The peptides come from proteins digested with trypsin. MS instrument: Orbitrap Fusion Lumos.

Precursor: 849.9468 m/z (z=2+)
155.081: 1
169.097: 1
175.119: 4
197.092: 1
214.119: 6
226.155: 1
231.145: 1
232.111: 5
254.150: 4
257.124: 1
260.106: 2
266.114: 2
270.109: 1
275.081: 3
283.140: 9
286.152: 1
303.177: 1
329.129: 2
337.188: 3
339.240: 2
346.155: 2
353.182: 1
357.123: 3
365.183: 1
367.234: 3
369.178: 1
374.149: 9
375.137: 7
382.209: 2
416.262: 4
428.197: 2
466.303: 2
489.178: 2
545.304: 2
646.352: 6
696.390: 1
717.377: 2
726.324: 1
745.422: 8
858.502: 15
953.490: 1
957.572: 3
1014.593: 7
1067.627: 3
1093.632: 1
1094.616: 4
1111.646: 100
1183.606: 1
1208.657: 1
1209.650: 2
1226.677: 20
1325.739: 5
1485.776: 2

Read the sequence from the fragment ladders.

For precursor m/z 849.9468 and charge 2+: neutral mass 1697.879 Da.

y ions in order from the C-terminus, measured from water plus a proton (19.018):
y1 175.119: +156.101 = R
y2 303.177: +128.058 = Q
y3 416.262: +113.085 = L/I
y4 545.304: +129.042 = E
y5 646.352: +101.048 = T
y6 745.422: +99.070 = V
y7 858.502: +113.080 = L/I
y8 957.572: +99.070 = V
y9 1014.593: +57.021 = G
y10 1111.646: +97.053 = P
y11 1226.677: +115.031 = D
y12 1325.739: +99.062 = V
y13 1485.776: +160.037 = C(+57.02)
MH+ exceeds the last y ion by 213.11, corresponding to perhaps G + R, or N + V (order unknown)

The b series is read from the N-terminus and starts from a proton (1.007):
b2 214.119: +213.112 = perhaps G + R, or N + V (order unknown)
b3 374.149: +160.030 = C(+57.02)

Combined: [213.112 Da]C[Carbamidomethyl]VDPGVLVTELQR. These steps give only the mass of each gap. L = Leu or Ile.

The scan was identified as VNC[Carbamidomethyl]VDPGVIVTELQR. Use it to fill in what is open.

213.112: VN, 213.111 by calculation
The peptide's calculated mass is 1697.877 Da.

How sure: 0.99
Fragment ions: internal PG (155.08), y1 (175.12), b2-17 (197.09), b2 (214.12), internal C[Carbamidomethyl]V-28 (232.11), internal PGV (254.15), internal C[Carbamidomethyl]V (260.11), internal DPG (270.11), internal NC[Carbamidomethyl] (275.08), y2-17 (286.15), y2 (303.18), a3 (346.16), b3-17 (357.12), internal PGVI (367.23), internal VDPG (369.18), b3 (374.15), y3 (416.26), internal PGVIV (466.30), internal NC[Carbamidomethyl]VD (489.18), y4 (545.30), y5 (646.35), y6 (745.42), y7 (858.50), y8 (957.57), y9 (1014.59), y10-18 (1093.63), y10-17 (1094.62), y10 (1111.65), y11-18 (1208.66), y11-17 (1209.65), y11 (1226.68), y12 (1325.74), y13 (1485.78)